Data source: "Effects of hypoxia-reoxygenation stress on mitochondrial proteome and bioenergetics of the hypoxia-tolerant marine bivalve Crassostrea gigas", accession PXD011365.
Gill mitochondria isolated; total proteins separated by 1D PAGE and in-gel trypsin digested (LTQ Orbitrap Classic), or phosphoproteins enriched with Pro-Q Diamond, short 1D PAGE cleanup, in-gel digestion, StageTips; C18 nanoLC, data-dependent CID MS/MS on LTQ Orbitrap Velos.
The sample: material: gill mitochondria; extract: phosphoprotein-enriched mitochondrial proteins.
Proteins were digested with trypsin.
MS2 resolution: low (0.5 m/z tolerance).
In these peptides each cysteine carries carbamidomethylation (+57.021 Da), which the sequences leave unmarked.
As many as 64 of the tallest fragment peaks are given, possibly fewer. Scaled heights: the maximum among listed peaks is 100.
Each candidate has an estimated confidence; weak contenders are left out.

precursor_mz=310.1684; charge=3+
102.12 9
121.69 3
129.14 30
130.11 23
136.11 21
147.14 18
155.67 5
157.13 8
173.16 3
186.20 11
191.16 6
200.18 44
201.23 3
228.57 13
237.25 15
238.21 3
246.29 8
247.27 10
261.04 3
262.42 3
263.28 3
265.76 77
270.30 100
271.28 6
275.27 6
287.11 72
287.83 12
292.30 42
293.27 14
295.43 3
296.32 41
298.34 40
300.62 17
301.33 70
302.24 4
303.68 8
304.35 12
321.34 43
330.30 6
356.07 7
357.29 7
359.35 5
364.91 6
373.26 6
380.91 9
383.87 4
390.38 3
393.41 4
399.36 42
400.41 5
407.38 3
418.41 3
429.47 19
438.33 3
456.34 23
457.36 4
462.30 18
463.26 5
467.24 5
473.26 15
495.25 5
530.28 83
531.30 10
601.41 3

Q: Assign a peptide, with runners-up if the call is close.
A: {"RLEGYYK": 0.99}

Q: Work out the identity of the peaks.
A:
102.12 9 none
121.69 3 none
129.14 30 a1 or y1-H2O
130.11 23 none
136.11 21 Imm-Y
147.14 18 y1
155.67 5 none
157.13 8 none
173.16 3 none
186.20 11 none
191.16 6 none
200.18 44 b3++
201.23 3 none
228.57 13 b4++
237.25 15 y3++
238.21 3 none
246.29 8 none
247.27 10 none
261.04 3 none
262.42 3 none
263.28 3 none
265.76 77 y4++
270.30 100 b2
271.28 6 none
275.27 6 none
287.11 72 none
287.83 12 none
292.30 42 y2-H2O
293.27 14 none
295.43 3 none
296.32 41 none
298.34 40 none
300.62 17 none
301.33 70 b5-H2O++
302.24 4 none
303.68 8 none
304.35 12 p-H2O+++
321.34 43 none
330.30 6 y5++
356.07 7 none
357.29 7 none
359.35 5 none
364.91 6 none
373.26 6 none
380.91 9 none
383.87 4 none
390.38 3 none
393.41 4 none
399.36 42 b3
400.41 5 b3 isotope
407.38 3 none
418.41 3 none
429.47 19 none
438.33 3 b4-H2O
456.34 23 b4
457.36 4 b4 isotope
462.30 18 none
463.26 5 none
467.24 5 none
473.26 15 y3
495.25 5 none
530.28 83 y4
531.30 10 y4 isotope
601.41 3 none

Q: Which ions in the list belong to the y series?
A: y1, y3, y4 and y5.